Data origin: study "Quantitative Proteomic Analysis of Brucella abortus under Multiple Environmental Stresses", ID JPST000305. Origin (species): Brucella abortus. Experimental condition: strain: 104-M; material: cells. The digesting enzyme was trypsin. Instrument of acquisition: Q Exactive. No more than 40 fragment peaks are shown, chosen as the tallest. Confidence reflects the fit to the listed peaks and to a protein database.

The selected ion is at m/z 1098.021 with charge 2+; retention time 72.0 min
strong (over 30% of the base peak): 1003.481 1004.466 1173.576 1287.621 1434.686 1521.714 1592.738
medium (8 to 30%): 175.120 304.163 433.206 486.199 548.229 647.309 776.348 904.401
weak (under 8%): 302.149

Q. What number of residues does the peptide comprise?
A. 20 residues long.

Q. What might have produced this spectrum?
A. VSDGPFASFNGIVQEVDEER
Posterior probability: 99%

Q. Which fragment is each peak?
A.
- y1, 175.120
- internal-GPF, 302.149
- y2, 304.163
- y3, 433.206
- y4, 548.229
- y5, 647.309
- y6, 776.348
- y7, 904.401
- y8, 1003.481
- b10-H2O, 1004.466
- y10, 1173.576
- y11, 1287.621
- y12, 1434.686
- y13, 1521.714
- y14, 1592.738

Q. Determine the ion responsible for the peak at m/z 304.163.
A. The annotation at m/z 304.163 is y2, which stands for the last 2 residues (ER), charge 1+.

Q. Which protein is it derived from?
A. Transcription termination/antitermination protein NusG (nusG, Q57CP3), residues 130 to 149.